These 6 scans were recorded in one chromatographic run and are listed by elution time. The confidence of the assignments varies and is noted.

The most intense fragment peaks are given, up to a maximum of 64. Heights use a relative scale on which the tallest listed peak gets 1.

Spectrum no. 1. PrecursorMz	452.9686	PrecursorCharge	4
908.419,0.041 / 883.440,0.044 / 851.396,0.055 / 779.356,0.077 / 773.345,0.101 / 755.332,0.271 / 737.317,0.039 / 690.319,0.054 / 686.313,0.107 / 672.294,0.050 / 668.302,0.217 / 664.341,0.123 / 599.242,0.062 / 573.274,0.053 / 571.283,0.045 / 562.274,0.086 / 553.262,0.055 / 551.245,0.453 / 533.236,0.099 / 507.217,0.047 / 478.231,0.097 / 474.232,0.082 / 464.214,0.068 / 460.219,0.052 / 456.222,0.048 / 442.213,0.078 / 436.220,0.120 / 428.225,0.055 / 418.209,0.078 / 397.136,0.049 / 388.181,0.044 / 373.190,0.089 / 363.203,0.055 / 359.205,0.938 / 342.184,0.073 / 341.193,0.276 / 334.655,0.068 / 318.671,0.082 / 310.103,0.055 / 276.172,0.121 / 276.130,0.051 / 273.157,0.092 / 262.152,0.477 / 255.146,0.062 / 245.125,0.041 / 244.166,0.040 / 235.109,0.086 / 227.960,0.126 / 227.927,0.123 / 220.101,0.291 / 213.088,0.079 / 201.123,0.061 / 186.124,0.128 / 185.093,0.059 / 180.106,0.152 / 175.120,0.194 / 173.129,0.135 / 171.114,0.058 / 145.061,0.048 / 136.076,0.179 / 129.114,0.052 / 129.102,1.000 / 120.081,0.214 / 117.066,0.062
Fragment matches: 175.120 -> y_1, 262.152 -> y_2, 359.205 -> y_3, 180.106 -> y_3(2+), 474.232 -> y_4, 668.302 -> y_6, 334.655 -> y_6(2+), 755.332 -> y_7, 883.440 -> y_8, 573.274 -> y_10(2+), 145.061 -> b_2, 273.157 -> b_3, 436.220 -> b_4, 551.245 -> b_5, 276.130 -> b_5(2+), 779.356 -> b_7, 571.283 -> b_10(2+), 245.125 -> y_2-NH3, 341.193 -> y_3-H2O, 456.222 -> y_4-H2O, 737.317 -> y_7-H2O, 255.146 -> b_3-H2O, 418.209 -> b_4-H2O, 533.236 -> b_5-H2O, 908.419 -> b_8-H2O, 562.274 -> b_10-H2O(2+), 117.066 -> a_2, 185.093 -> internal-SP, 186.124 -> internal-GK, 213.088 -> internal-DP, 276.172 -> internal-FK, 310.103 -> internal-PD[Dehydrated]D, 363.203 -> internal-FKS, 397.136 -> internal-SPD[Dehydrated]D, 464.214 -> internal-GKYD, 478.231 -> internal-DFKS, 120.081 -> F immonium, 129.114 -> R immonium, 136.076 -> Y immonium
Candidate: SGKYDLDFKSPD[Dehydrated]DPSR
How sure: 55%
Runners-up: SGKYDLDFKSPDD[Dehydrated]PSR, probability 25%; SGKYDLDFKS[Dehydrated]PDDPSR, probability 5%

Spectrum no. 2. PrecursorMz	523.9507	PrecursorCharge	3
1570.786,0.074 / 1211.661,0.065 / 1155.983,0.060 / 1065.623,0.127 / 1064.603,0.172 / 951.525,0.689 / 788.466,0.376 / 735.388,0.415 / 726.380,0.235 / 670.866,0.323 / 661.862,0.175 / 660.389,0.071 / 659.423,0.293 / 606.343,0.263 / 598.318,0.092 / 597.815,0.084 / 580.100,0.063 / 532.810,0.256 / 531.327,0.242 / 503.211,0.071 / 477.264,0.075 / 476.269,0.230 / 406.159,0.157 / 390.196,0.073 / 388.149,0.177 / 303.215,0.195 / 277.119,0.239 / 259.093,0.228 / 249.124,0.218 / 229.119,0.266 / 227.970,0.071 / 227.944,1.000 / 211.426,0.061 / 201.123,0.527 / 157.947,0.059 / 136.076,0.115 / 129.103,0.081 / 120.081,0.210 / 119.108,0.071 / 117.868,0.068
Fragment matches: 303.215 -> y_2, 531.327 -> y_4, 659.423 -> y_5, 788.466 -> y_6, 951.525 -> y_7, 476.269 -> y_7(2+), 1064.603 -> y_8, 532.810 -> y_8(2+), 606.343 -> y_9(2+), 670.866 -> y_10(2+), 735.388 -> y_11(2+), 229.119 -> b_2, 129.103 -> y_1-H2O, 661.862 -> y_10-H2O(2+), 726.380 -> y_11-H2O(2+), 201.123 -> a_2, 249.124 -> internal-EF-CO, 259.093 -> internal-EE, 277.119 -> internal-EF, 388.149 -> internal-EEF-H2O, 406.159 -> internal-EEF, 120.081 -> F immonium, 136.076 -> Y immonium
Candidate: VEEFLYEKLDRK picked at isotope +1
How sure: 99%
Runners-up: nothing close
Modified residues: none | Backbone bonds with an ion: 9 of 11

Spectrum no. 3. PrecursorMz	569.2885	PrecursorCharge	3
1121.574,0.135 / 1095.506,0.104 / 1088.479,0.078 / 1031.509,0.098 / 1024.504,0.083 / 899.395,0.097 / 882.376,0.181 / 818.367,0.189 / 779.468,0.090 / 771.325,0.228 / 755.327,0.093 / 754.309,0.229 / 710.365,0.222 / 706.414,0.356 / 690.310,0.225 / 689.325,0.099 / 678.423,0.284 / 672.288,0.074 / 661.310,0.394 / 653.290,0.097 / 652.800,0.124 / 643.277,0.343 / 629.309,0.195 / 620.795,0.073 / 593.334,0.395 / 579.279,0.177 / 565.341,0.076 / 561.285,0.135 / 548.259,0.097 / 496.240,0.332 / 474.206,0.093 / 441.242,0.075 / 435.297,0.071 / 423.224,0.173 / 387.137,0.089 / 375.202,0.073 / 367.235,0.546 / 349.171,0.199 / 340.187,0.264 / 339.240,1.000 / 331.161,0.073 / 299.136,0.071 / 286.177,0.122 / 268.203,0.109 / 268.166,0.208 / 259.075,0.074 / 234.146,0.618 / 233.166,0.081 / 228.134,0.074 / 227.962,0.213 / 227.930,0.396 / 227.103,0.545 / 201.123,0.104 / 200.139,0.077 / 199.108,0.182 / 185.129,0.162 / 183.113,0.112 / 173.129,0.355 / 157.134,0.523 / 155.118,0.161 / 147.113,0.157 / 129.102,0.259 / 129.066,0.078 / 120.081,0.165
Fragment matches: 147.113 -> y_1, 234.146 -> y_2, 349.171 -> y_3, 496.240 -> y_4, 643.277 -> y_5, 899.395 -> y_7, 1095.506 -> y_9, 548.259 -> y_9(2+), 661.310 -> y_11(2+), 185.129 -> b_2, 286.177 -> b_3, 129.102 -> y_1-H2O, 331.161 -> y_3-H2O, 579.279 -> y_5-CH4SO, 754.309 -> y_6-NH3, 882.376 -> y_7-NH3, 629.309 -> y_11-CH4SO(2+), 652.800 -> y_11-NH3(2+), 268.166 -> b_3-H2O, 367.235 -> b_4-H2O, 593.334 -> b_6-H2O, 706.414 -> b_7-H2O, 157.134 -> a_2, 173.129 -> internal-TV-CO, 183.113 -> internal-TV-H2O, 199.108 -> internal-PE-CO, 201.123 -> internal-TV, 227.103 -> internal-PE, 340.187 -> internal-PEL, 423.224 -> internal-PELT[Dehydrated], 120.081 -> F immonium
Candidate: ALTVPELT[Dehydrated]QQM[Oxidation]FDSK
How sure: 50%
Runners-up: ALTVPE[Dehydrated]LTQQM[Oxidation]FDSK, probability 35%; none of these, probability 15%

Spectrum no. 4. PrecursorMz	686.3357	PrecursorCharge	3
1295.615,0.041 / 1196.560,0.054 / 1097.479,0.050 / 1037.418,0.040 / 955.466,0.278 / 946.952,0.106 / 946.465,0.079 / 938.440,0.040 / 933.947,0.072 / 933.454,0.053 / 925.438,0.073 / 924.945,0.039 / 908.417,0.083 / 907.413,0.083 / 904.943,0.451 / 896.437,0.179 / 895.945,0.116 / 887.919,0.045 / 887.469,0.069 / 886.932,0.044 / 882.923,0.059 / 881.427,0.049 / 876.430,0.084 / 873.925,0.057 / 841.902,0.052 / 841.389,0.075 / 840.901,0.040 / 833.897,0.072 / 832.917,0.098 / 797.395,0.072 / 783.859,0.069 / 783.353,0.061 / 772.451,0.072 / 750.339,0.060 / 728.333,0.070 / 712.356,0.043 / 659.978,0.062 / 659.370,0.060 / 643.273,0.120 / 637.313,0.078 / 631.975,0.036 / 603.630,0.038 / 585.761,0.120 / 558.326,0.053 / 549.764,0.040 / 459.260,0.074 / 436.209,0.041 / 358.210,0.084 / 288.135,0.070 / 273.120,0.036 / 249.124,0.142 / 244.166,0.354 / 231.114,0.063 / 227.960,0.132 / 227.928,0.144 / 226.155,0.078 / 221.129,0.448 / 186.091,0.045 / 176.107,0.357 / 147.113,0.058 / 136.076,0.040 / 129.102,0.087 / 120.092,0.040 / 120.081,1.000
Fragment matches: 147.113 -> y_1, 244.166 -> y_2, 358.210 -> y_3, 459.260 -> y_4, 558.326 -> y_5, 659.370 -> y_6, 772.451 -> y_7, 1097.479 -> y_10, 1196.560 -> y_11, 1295.615 -> y_12, 797.395 -> y_15(2+), 832.917 -> y_16(2+), 876.430 -> y_17(2+), 904.943 -> y_18(2+), 603.630 -> y_18(3+), 955.466 -> y_19(2+), 637.313 -> y_19(3+), 249.124 -> b_2, 129.102 -> y_1-H2O, 226.155 -> y_2-H2O, 895.945 -> y_18-H2O(2+), 896.437 -> y_18-NH3(2+), 946.465 -> y_19-H2O(2+), 946.952 -> y_19-NH3(2+), 231.114 -> b_2-H2O, 288.135 -> b_3-H2O, 221.129 -> a_2, 273.120 -> internal-GSAG, 120.081 -> F immonium
Candidate: FTGSAGIQVVGDDLTVTNPK and a calcium ion in place of two protons (+37.947 Da), position not fixed by the fragments
How sure: 90%
Runners-up: nothing close
Protein match: phosphopyruvate hydratase (Eno1, G5C546) | Taxon: Heterocephalus glaber

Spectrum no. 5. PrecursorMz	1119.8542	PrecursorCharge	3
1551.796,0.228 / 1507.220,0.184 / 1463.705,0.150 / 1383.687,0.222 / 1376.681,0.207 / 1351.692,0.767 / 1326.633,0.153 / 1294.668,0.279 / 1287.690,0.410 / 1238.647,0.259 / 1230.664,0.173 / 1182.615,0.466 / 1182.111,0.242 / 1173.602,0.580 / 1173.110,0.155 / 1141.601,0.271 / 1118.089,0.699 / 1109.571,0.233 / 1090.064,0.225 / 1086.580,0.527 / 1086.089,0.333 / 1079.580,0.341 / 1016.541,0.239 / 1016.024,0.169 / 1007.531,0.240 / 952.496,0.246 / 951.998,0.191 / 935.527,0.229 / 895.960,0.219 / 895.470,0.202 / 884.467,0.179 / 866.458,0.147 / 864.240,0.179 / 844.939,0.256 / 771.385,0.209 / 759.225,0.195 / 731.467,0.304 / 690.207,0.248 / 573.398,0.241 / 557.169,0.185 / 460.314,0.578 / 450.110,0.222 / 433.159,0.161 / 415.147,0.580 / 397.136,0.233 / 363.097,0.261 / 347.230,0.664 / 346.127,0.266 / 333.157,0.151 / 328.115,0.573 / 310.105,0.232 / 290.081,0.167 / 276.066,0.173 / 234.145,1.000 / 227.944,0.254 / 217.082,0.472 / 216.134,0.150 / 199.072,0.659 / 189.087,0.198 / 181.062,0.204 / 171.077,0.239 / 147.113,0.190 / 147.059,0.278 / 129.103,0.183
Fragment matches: 147.113 -> y_1, 234.145 -> y_2, 347.230 -> y_3, 460.314 -> y_4, 573.398 -> y_5, 731.467 -> y_7, 935.527 -> y_9, 1079.580 -> y_11, 1294.668 -> y_14, 1351.692 -> y_15, 1551.796 -> y_17, 844.939 -> y_18(2+), 895.470 -> y_19(2+), 951.998 -> y_20(2+), 1016.024 -> y_21(2+), 1118.089 -> y_23(2+), 1182.111 -> y_24(2+), 1238.647 -> y_25(2+), 217.082 -> b_2, 346.127 -> b_3, 433.159 -> b_4, 129.103 -> y_1-H2O, 216.134 -> y_2-H2O, 1230.664 -> y_14-CH4SO, 1287.690 -> y_15-CH4SO, 1007.531 -> y_21-NH3(2+), 1109.571 -> y_23-NH3(2+), 1173.110 -> y_24-H2O(2+), 1173.602 -> y_24-NH3(2+), 199.072 -> b_2-H2O, 328.115 -> b_3-H2O, 415.147 -> b_4-H2O, 690.207 -> b_6-H2O, 189.087 -> a_2, 276.066 -> internal-C[Carbamidomethyl]D, 290.081 -> internal-DC[Propionamide], 333.157 -> internal-QGF, 363.097 -> internal-SC[Carbamidomethyl]D, 450.110 -> internal-C[Carbamidomethyl]DC[Propionamide], 952.496 -> y_20(2+) isotope, 1182.615 -> y_24(2+) isotope
Candidate: ESESC[Carbamidomethyl]DC[Propionamide]LQGFQLTHSLGGGTGSGM[Oxidation]GTLLISK
How sure: 75%
Runners-up: none of these, probability 25%

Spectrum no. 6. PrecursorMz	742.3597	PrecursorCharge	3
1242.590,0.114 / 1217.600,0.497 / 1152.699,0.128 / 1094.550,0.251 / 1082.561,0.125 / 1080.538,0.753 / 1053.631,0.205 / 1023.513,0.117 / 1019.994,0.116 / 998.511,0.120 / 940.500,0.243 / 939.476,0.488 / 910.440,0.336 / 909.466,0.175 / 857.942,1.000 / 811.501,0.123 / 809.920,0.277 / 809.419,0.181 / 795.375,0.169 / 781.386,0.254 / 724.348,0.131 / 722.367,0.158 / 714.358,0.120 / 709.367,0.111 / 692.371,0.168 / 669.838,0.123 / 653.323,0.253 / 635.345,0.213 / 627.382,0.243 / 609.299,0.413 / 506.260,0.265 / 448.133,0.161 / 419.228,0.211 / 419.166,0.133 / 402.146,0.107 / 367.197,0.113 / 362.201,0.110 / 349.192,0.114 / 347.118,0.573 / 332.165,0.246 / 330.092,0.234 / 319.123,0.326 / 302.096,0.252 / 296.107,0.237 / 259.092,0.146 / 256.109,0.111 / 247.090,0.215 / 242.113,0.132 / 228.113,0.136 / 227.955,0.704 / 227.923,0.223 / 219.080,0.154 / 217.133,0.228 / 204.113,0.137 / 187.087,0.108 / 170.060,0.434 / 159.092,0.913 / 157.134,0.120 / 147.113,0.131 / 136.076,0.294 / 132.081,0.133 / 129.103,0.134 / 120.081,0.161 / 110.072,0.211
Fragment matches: 147.113 -> y_1, 362.201 -> y_4, 419.228 -> y_5, 506.260 -> y_6, 653.323 -> y_7, 781.386 -> y_9, 910.440 -> y_10, 1023.513 -> y_11, 1080.538 -> y_12, 1217.600 -> y_13, 609.299 -> y_13(2+), 709.367 -> y_15(2+), 809.419 -> y_17(2+), 857.942 -> y_18(2+), 939.476 -> y_19(2+), 347.118 -> b_2, 129.103 -> y_1-H2O, 319.123 -> a_2, 110.072 -> H immonium, 120.081 -> F immonium, 136.076 -> Y immonium, 159.092 -> W immonium, 809.920 -> y_17(2+) isotope
Candidate: WC[Carbamidomethyl]YPSLSLHGIEGAFSGSGAK picked at isotope +1
How sure: 99%
Runners-up: nothing close
Modified residues: carbamidomethylation on C2 | Backbone bonds with an ion: 14 of 20

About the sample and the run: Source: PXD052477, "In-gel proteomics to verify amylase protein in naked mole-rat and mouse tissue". Organisms in this study: Mus musculus and Heterocephalus glaber. Experimental condition: extract: in-gel tryptic digest. The proteins were cleaved with trypsin. Acquisition details: instrument Orbitrap Exploris 480, fragmentation HCD.